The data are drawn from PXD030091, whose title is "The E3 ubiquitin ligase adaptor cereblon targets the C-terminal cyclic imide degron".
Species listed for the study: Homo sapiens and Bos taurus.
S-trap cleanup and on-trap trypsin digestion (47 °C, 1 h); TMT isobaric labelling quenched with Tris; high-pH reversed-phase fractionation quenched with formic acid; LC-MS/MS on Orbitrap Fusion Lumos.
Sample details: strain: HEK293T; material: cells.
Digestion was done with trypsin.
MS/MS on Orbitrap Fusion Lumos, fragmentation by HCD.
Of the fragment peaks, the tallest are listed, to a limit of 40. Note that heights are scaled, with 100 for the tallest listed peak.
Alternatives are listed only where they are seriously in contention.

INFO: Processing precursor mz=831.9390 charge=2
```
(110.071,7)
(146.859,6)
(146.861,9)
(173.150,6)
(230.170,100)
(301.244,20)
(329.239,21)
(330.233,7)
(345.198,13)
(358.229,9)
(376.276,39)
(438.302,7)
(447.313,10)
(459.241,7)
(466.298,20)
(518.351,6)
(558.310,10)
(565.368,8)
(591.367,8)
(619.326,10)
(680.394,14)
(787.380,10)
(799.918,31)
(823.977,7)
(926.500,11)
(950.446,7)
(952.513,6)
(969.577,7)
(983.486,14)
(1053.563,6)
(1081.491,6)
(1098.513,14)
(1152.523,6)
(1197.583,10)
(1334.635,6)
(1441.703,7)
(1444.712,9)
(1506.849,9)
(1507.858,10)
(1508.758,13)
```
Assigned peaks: 376.276: y1+ +K[TMT6plex] | 591.367: y3+ +SQ | 983.486: y6+ +C[Carbamidomethyl]MT | 1098.513: y7+ +D | 1197.583: y8+ +V | 1334.635: y9+ +H | 329.239: b1+ +[TMT6plex]-V | 466.298: b2+ +H | 565.368: b3+ +V | 680.394: b4+ +D | 1081.491: y7-NH3+ | 301.244: a1+ | 438.302: a2+ | 110.071: imm H | 230.170: tag ion
Proposed peptide: [TMT6plex]-VHVDC[Carbamidomethyl]MTSQK[TMT6plex]
Probability: 99%
Close rivals: none
Molecular formula: C64[13C]8H121N17[15N]2O21S2; Error: -0.0 ppm; Matched intensity: 56%; Bond coverage: 6 of 9; Observed mass: 1661.863 Da; Residues whose order the peaks leave open: C5-T7, S8-Q9